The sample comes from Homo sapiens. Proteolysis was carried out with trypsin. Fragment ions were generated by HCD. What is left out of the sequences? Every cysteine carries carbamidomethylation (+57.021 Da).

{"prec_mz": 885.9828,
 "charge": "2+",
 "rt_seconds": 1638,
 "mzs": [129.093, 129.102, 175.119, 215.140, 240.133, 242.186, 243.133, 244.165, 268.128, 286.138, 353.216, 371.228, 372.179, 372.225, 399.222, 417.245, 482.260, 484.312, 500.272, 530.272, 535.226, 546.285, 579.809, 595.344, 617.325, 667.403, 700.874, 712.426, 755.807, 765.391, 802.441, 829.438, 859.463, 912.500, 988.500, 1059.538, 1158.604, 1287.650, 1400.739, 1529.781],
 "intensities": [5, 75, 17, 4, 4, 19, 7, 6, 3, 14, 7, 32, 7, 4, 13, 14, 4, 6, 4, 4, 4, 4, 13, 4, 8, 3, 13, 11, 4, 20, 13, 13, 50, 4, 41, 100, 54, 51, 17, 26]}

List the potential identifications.
LKELEVAEGGKAELER (near certain, 99%)

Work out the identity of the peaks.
{"y1": 175.119, "y3": 417.245, "y4": 546.285, "y5": 617.325, "y7": 802.441, "y8": 859.463, "y9": 988.500, "y10": 1059.538, "y10 2+": 530.272, "y11": 1158.604, "y11 2+": 579.809, "y12": 1287.650, "y13": 1400.739, "y13 2+": 700.874, "y14": 1529.781, "y14 2+": 765.391, "y15 2+": 829.438, "b2": 242.186, "b3": 371.228, "b4": 484.312, "b6": 712.426, "b8": 912.500, "b3-H2O": 353.216, "b5-H2O": 595.344, "int(EL-CO)": 215.140, "int(EL)": 243.133, "int(ELE)": 372.179, "int(KELE)": 500.272}

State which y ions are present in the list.
y1, y3, y4, y5, y7, y8, y9, y10, y11, y12, y13, y14 and y15.

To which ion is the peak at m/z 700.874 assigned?
mz=700.874; ion=y13 2+; description=the last 13 residues (LEVAEGGKAELER), charge 2+

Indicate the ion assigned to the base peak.
That peak, m/z 1059.538, is y10: the last 10 residues (AEGGKAELER), charge 1+.